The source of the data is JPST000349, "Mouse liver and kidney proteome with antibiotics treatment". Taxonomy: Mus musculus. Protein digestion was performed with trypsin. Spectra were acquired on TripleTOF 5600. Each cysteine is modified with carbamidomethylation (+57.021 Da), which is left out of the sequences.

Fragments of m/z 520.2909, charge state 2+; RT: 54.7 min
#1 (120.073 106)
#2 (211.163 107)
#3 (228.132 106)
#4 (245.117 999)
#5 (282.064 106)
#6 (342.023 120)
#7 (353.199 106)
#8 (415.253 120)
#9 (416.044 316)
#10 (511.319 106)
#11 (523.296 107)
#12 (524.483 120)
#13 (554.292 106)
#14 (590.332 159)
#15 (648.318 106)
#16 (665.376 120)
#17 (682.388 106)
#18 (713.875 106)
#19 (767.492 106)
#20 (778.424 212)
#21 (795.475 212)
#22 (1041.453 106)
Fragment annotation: {"y2+ +PE": 245.117, "b2+ +VQ": 228.132, "b5+ +LGL": 511.319, "b7+ +NG": 682.388, "b8+ +L": 795.475}
Leading candidate: VQLGLNGLPE
Confidence: highly likely, 90%
Elemental formula: C46H78N12O15 | Calculated monoisotopic mass: 1038.5710 Da | Error: -3.6 ppm | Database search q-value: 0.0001 | Protein match: L-serine dehydratase/L-threonine deaminase (Sds, Q8VBT2) | Location: 318-327 | Organism: Mus musculus | Order not shown by the fragments: V1-Q2, L3-L5, N6-G7, P9-E10